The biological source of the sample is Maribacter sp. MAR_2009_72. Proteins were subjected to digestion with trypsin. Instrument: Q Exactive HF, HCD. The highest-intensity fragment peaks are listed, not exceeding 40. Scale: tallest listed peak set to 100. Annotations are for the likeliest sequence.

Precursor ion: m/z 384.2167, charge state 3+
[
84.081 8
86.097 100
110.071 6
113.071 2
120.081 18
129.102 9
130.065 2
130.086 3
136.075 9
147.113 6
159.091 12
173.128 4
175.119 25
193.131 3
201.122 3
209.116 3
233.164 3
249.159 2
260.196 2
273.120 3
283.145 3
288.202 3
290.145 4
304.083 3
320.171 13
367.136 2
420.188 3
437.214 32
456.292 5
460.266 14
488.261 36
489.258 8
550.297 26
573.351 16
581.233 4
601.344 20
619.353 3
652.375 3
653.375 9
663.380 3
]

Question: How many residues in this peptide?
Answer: 9 residues.

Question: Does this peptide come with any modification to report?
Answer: None.

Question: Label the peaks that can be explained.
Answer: y1 (175.119), y2 (290.145), y3 (437.214), y4 (550.297), y5 (663.380), b2 (320.171), b3^2+ (209.116), b4 (488.261), b5 (601.344), y2-NH3 (273.120), y3-NH3 (420.188), y8-NH3^2+ (489.258), a4 (460.266), a5 (573.351), imm. L/I (86.097), imm. F (120.081), imm. Y (136.075)

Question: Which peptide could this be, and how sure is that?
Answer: RYPAIIFDR (prob. 99%)

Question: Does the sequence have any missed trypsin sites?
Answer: 1, after R1.

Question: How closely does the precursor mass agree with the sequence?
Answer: -1.0 ppm, based on a calculated m/z of 384.2171.

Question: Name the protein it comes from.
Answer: Probable ATP-binding protein YbiT (SAMN05192540_3306, A0A1H4SY24, Maribacter dokdonensis), residues 301 to 309.

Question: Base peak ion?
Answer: The peak at m/z 86.097 comes from imm. L/I, that is, the immonium ion of leucine or isoleucine.